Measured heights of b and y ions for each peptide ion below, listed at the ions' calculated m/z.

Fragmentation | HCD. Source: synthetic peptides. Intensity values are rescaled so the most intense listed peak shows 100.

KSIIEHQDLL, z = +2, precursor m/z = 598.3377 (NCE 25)
m/z:132.102, int:3, assignment:y1
m/z:216.134, int:3, assignment:b2
m/z:245.186, int:9, assignment:y2
m/z:329.218, int:3, assignment:b3
m/z:354.706, int:1, assignment:b6(2+)
m/z:360.213, int:1, assignment:y3
m/z:418.735, int:5, assignment:b7(2+)
m/z:442.302, int:7, assignment:b4
m/z:476.248, int:73, assignment:b8(2+)
m/z:488.271, int:5, assignment:y4
m/z:532.790, int:100, assignment:b9(2+)
m/z:571.345, int:6, assignment:b5
m/z:625.330, int:11, assignment:y5
m/z:708.404, int:10, assignment:b6
m/z:754.373, int:8, assignment:y6
m/z:836.462, int:6, assignment:b7
m/z:867.457, int:6, assignment:y7
m/z:951.489, int:10, assignment:b8
m/z:980.541, int:5, assignment:y8
m/z:1064.573, int:2, assignment:b9
m/z:1067.573, int:13, assignment:y9

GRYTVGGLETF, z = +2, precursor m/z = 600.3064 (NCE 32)
m/z:166.086, int:51, assignment:y1
m/z:214.130, int:2, assignment:b2
m/z:267.134, int:54, assignment:y2
m/z:346.180, int:3, assignment:b7(2+)
m/z:396.177, int:2, assignment:y3
m/z:402.722, int:3, assignment:b8(2+)
m/z:478.241, int:4, assignment:b4
m/z:517.767, int:5, assignment:b10(2+)
m/z:577.309, int:12, assignment:b5
m/z:634.331, int:9, assignment:b6
m/z:691.352, int:38, assignment:b7
m/z:804.436, int:58, assignment:b8
m/z:933.479, int:100, assignment:b9
m/z:1034.526, int:17, assignment:b10

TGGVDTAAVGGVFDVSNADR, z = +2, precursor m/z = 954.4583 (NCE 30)
m/z:175.119, int:15, assignment:y1
m/z:216.098, int:5, assignment:b3
m/z:290.146, int:4, assignment:y2
m/z:315.166, int:4, assignment:b4
m/z:430.193, int:6, assignment:b5
m/z:475.226, int:4, assignment:y4
m/z:562.258, int:15, assignment:y5
m/z:602.278, int:6, assignment:b7
m/z:661.326, int:21, assignment:y6
m/z:673.315, int:7, assignment:b8
m/z:772.384, int:4, assignment:b9
m/z:776.353, int:9, assignment:y7
m/z:923.422, int:26, assignment:y8
m/z:1022.490, int:7, assignment:y9
m/z:1079.512, int:40, assignment:y10
m/z:1136.533, int:100, assignment:y11
m/z:1235.601, int:44, assignment:y12
m/z:1306.639, int:36, assignment:y13
m/z:1377.676, int:18, assignment:y14
m/z:1478.723, int:8, assignment:y15
m/z:1593.750, int:7, assignment:y16